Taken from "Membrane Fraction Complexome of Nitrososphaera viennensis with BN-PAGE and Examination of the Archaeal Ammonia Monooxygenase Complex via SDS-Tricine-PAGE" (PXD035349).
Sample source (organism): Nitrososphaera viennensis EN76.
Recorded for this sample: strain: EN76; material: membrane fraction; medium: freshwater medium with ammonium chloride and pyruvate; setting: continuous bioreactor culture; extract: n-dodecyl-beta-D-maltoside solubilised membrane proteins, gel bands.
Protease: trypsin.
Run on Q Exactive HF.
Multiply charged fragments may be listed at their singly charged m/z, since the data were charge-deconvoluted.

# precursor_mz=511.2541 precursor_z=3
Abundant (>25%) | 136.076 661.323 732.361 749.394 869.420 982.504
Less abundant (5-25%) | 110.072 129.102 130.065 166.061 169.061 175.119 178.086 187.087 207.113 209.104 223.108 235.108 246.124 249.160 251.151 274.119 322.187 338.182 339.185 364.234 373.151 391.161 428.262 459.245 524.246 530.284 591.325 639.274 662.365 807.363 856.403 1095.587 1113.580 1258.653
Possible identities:
- EGSYIIHAMAFHR (prob. 0.99)
PTMs: none | Molecular formula: C69H102N20O18S | Monoisotopic mass: 1530.7402 Da | Share of listed intensity explained: 61% | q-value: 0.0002 | Observed mass: 1530.740 Da | Residues whose order the peaks leave open: E1-S3, F11-H12
Peak assignments: imm(H) = 110.072; imm(Y) = 136.076; b2-H2O = 169.061; y1 = 175.119; internal HA = 209.104; internal IH = 251.151; internal IHA = 322.187; internal IIH = 364.234; y3 = 459.245; y4 = 530.284; y5 = 661.323; y6 = 732.361; y7 = 869.420; y8 = 982.504; y9 = 1095.587; y10 = 1258.653